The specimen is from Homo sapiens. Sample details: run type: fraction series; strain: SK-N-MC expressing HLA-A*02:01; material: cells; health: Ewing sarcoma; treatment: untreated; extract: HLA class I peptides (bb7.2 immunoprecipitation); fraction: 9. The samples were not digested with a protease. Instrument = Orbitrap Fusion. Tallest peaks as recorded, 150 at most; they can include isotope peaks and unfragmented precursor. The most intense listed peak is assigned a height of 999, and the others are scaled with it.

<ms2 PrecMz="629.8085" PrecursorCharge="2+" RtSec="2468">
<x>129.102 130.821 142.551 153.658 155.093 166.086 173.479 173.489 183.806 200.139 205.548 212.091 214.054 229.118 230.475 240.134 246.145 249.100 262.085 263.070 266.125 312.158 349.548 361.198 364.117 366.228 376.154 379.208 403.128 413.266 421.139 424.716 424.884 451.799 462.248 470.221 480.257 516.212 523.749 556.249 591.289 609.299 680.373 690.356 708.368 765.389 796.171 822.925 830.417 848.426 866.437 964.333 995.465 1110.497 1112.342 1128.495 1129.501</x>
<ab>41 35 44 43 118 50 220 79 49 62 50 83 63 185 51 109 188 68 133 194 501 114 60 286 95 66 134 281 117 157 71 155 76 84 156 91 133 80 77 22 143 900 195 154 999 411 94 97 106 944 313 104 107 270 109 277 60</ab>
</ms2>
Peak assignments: y2 = 246.145; b2 = 266.125; b3 = 379.208; b4 = 480.257; b5 = 609.299; b6 = 708.368; b7 = 765.389; b8 = 866.437; y2-17 = 229.118; y3-17 = 376.154; b2-17 = 249.100; b3-18 = 361.198; b4-18 = 462.248; b5-18 = 591.289; b6-18 = 690.356; b8-18 = 848.426; b8-18(2+) = 424.716; b9-18 = 995.465; b10-17 = 1110.497; a6 = 680.373; internal M[Oxidation]N = 262.085
Match: HQITEVGTM[Oxidation]NL
Probability: 75%
Other contenders: HQLTEVGTM[Oxidation]NI 20%
Mass alone cannot separate the I and L versions.